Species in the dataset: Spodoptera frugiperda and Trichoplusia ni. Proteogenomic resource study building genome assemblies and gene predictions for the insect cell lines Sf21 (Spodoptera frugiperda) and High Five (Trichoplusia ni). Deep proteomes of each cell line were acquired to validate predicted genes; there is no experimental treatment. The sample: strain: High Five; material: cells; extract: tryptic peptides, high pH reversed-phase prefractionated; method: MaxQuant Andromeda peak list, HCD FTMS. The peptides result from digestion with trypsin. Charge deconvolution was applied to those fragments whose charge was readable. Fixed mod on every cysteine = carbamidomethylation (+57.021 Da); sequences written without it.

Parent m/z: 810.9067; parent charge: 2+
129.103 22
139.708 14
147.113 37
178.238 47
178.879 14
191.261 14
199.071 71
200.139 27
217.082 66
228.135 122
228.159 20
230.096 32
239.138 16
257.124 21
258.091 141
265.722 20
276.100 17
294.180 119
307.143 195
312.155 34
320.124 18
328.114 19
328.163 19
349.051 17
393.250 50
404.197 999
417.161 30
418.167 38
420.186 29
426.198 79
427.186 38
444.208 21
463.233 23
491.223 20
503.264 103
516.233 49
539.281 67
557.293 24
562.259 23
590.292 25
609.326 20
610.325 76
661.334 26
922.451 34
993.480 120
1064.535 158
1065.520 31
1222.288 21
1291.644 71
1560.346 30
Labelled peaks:
147.113 y1
307.143 y2
404.197 y3
503.264 y4
922.451 y7
993.480 y8
1064.535 y9
1291.644 y11
217.082 b2
444.208 b4
557.293 b5
129.103 y1-H2O
199.071 b2-H2O
312.155 b3-H2O
426.198 b4-H2O
427.186 b4-NH3
539.281 b5-H2O
610.325 b6-H2O
200.139 internal IN-CO
228.135 internal IN
230.096 internal PC-CO
257.124 internal QQ
258.091 internal PC
328.163 internal AQQ
420.186 internal QQY
491.223 internal AQQY
Putative peptide: ESINLAAQQYVPCK
Estimated probability: 0.99
Runners-up: n/a
Mass error: +0.7 ppm; Intensity explained: 79%; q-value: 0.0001; Order taken from the database: E1-S2, Q8-Y10